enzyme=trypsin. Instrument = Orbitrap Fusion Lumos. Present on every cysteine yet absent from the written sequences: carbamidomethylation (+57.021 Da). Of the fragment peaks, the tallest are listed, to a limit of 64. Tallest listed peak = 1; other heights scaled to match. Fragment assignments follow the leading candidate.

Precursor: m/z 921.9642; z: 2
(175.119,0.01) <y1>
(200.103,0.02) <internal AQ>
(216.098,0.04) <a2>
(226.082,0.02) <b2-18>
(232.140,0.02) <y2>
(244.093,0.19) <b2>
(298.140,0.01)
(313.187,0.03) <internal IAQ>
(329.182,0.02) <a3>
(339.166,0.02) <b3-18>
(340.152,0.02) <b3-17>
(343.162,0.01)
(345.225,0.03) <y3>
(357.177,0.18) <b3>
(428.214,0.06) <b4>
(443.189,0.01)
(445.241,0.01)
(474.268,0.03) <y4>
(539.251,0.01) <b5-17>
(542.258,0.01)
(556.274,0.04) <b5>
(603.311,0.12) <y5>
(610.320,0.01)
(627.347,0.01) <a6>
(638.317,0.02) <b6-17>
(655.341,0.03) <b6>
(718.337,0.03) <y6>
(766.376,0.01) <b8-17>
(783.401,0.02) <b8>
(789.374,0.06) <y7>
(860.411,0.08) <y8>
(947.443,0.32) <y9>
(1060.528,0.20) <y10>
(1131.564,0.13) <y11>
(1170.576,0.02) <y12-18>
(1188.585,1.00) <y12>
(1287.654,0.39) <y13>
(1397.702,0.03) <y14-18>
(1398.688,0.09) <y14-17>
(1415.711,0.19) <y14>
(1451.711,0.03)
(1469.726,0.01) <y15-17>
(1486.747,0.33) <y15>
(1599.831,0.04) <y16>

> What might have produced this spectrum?
NEIAQVGAISAADEEIGR
Confidence: 99%

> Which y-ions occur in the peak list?
y1, y2, y3, y4, y5, y6, y7, y8, y9, y10, y11, y12, y13, y14, y15 and y16.